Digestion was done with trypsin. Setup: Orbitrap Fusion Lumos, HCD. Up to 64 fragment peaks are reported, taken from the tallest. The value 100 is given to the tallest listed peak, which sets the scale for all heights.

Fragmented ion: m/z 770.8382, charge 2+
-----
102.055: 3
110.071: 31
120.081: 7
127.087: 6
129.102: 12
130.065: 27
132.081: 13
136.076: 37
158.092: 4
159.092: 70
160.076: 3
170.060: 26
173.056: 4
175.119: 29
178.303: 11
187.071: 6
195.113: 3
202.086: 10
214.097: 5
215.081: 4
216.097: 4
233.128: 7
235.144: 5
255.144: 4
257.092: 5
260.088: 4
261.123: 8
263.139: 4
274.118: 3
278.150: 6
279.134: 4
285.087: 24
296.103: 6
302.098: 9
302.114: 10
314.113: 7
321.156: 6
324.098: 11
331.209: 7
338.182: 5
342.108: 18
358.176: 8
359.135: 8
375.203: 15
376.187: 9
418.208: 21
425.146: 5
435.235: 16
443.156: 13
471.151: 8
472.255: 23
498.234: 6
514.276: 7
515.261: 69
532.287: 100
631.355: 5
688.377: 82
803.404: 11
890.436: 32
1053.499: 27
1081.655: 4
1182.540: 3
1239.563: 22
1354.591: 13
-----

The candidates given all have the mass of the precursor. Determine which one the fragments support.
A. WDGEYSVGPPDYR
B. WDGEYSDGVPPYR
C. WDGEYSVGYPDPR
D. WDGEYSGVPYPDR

B, i.e. WDGEYSDGVPPYR.

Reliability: 0.99
Peak labels: E immonium at 102.06 | Y immonium at 136.08 | y1-NH3 at 158.09 | W immonium at 159.09 | int(DG) at 173.06 | y1 at 175.12 | int(GE) at 187.07 | int(PP) at 195.11 | int(PY-CO) at 233.13 | int(SDG) at 260.09 | int(PY) at 261.12 | a2 at 274.12 | int(DGE) at 302.10 | b2 at 302.11 | y2-NH3 at 321.16 | y2 at 338.18 | int(PPY) at 358.18 | b3 at 359.14 | y3-NH3 at 418.21 | y3 at 435.24 | y4-H2O at 514.28 | y4-NH3 at 515.26 | y4 at 532.29 | y5 at 631.36 | y6 at 688.38 | y7 at 803.40 | y8 at 890.44 | y9 at 1053.50 | y10 at 1182.54 | y11 at 1239.56 | y12 at 1354.59